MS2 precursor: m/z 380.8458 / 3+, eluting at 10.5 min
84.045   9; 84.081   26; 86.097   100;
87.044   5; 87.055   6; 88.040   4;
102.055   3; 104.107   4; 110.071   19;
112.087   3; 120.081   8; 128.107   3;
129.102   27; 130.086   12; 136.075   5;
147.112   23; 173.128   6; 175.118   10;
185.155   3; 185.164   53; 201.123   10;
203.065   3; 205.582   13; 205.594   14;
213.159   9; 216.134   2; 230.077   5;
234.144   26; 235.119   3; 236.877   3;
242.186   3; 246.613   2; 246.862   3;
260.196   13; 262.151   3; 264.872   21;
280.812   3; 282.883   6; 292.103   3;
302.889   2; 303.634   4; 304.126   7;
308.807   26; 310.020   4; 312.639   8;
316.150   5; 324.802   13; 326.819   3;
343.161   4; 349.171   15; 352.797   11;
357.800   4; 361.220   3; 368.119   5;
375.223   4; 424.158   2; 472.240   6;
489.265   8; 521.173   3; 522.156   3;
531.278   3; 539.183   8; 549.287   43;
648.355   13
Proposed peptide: GN(deam)HNDLNDLK
Confidence: about even, 60%
Next best: GNHN(deam)DLNDLK (less likely, 35%)
Neutral mass: 1139.516 Da
Peak annotations (top candidate):
- imm. K-NH3, 84.081
- imm. L/I, 86.097
- imm. N, 87.055
- imm. D, 88.040
- imm. H, 110.071
- y1-H2O, 129.102
- y1-NH3, 130.086
- y1, 147.112
- y2-H2O, 242.186
- y2, 260.196
- b3-H2O, 292.103
- int(NDL), 343.161
- y3, 375.223
- b4, 424.158
- y4-NH3, 472.240
- y4, 489.265
- b5-H2O, 521.173
- b5-NH3, 522.156
- b5, 539.183

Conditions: The sample was prepared from Mus musculus. Sample conditions: treatment: anti-MCCA antibody pull-down. Digestion: trypsin. Spectra from Q Exactive, fragmentation method HCD.